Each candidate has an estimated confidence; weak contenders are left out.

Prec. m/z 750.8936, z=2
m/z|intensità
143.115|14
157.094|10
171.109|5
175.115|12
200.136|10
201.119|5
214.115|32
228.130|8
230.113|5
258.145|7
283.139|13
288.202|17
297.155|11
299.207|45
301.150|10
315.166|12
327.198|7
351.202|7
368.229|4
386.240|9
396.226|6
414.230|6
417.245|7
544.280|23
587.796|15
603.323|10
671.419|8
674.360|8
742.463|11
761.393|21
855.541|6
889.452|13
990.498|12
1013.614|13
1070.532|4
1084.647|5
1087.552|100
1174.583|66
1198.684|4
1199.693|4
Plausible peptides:
#1 VGGISPTQSAWEIR 99%
PTMs: none
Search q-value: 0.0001
Observed mass: 1499.773 Da
Order not shown by the fragments: V1-I4, I13-R14
Peaks accounted for:
1087.552	y9+
1174.583	y10+
299.207	a4+
544.280	y9++
761.393	y6+
288.202	y2+
587.796	y10++
889.452	y7+
315.166	int. GGIS
990.498	y8+
603.323	y4+
386.240	a5+
674.360	y5+
327.198	b4+
258.145	int. GIS
417.245	y3+
414.230	b5+
396.226	b5-H2O+
230.113	int. TQ
1070.532	y9-NH3+
Probable second peptide in the scan: ATQNAGTIAGLNVLR/2 at m/z 749.92, with b3+ 301.150, y6+ 671.419, y8+ 855.541, y10+ 1013.614, y11+ 1084.647, y12+ 1198.684

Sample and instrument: Sample: Giardia lamblia ATCC 50803. Experimental condition: material: trophozoite cells; medium: TYI-S-33; strain: WB-C6; genotype: parental, metronidazole sensitive. The digestion used trypsin. The spectra come from Q Exactive Plus, and fragmentation was by HCD.